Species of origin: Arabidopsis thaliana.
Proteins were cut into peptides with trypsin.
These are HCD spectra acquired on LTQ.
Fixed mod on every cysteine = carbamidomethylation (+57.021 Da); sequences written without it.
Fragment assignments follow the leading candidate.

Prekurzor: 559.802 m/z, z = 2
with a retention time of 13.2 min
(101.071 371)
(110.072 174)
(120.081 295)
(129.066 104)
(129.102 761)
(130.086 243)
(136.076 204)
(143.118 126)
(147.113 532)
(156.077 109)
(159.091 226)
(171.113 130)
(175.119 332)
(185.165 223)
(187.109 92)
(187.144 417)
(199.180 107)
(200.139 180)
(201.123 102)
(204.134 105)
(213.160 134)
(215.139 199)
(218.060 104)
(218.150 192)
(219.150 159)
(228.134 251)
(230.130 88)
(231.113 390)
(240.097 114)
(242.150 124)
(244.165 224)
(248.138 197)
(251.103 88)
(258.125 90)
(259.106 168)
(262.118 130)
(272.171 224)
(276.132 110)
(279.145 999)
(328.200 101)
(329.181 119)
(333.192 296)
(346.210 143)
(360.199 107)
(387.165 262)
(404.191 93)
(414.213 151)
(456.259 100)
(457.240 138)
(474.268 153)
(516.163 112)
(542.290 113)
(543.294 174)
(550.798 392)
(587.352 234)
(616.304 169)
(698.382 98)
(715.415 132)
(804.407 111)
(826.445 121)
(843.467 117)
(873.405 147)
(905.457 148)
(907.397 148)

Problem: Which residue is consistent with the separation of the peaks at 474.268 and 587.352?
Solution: A residue mass of 113.084, that of leucine or isoleucine (L/I), matches the observed gap of 113.084.

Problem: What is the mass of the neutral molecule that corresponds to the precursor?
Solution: By the relation M = (m/z − 1.00728) × 2, M is 1117.589 Da.

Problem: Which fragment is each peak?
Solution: 147.113 = y1 +K; 218.150 = y2 +A; 346.210 = y3 +Q; 474.268 = y4 +Q; 587.352 = y5 +L; 715.415 = y6 +Q; 843.467 = y7 +Q; 276.132 = b2 +QF; 404.191 = b3 +Q; 129.102 = y1-H2O; 130.086 = y1-NH3; 200.139 = y2-H2O; 201.123 = y2-NH3; 328.200 = y3-H2O; 329.181 = y3-NH3; 456.259 = y4-H2O; 457.240 = y4-NH3; 698.382 = y6-NH3; 826.445 = y7-NH3; 258.125 = b2-H2O; 259.106 = b2-NH3; 387.165 = b3-NH3; 101.071 = a1; 248.138 = a2; 550.798 = precursor-H2O++; 120.081 = immonium F

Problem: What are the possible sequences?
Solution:
1. QFQQLQQAK [99%]